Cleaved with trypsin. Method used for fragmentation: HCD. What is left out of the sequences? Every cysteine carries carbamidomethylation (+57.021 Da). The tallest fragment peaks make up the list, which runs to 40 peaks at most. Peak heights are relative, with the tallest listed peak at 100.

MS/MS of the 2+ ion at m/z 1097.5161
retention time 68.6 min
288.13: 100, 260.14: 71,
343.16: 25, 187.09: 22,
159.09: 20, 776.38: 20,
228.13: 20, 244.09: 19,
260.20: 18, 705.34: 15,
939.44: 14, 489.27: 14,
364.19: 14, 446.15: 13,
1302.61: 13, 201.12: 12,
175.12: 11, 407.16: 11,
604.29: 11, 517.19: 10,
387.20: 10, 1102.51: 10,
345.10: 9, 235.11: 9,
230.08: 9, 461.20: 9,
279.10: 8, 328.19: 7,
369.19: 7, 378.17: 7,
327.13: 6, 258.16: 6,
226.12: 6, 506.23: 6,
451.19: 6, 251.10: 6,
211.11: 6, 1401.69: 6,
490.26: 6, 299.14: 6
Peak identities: W immonium 159.09; SL internal 201.12; VQ internal 228.13; DN internal 230.08; YA internal 235.11; QD internal 244.09; DY-CO internal 251.10; a2 260.14; y2 260.20; DY internal 279.10; b2 288.13; YY-CO internal 299.14; YY internal 327.13; VQD internal 343.16; DND internal 345.10; SLY internal 364.19; b3-H2O 369.19; DYV internal 378.17; b3 387.20; QDY internal 407.16; TDND internal 446.15; y4 489.27; VQDY internal 506.23; y5 604.29; y6 705.34; y7 776.38; y8 939.44; y9 1102.51; y11 1302.61; y12 1401.69
Match: TWVQDYVSLYYATDNDIK (99%)
PTMs: none
Chemical formula: C101H144N22O33
Calculated monoisotopic mass: 2193.0266 Da
Intensity explained: 85%
Backbone bonds with an ion: 11 of 17
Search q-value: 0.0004
Order not fixed by the main ion series: T1-W2, Q4-Y6, S8-L9, N15-D16, I17-K18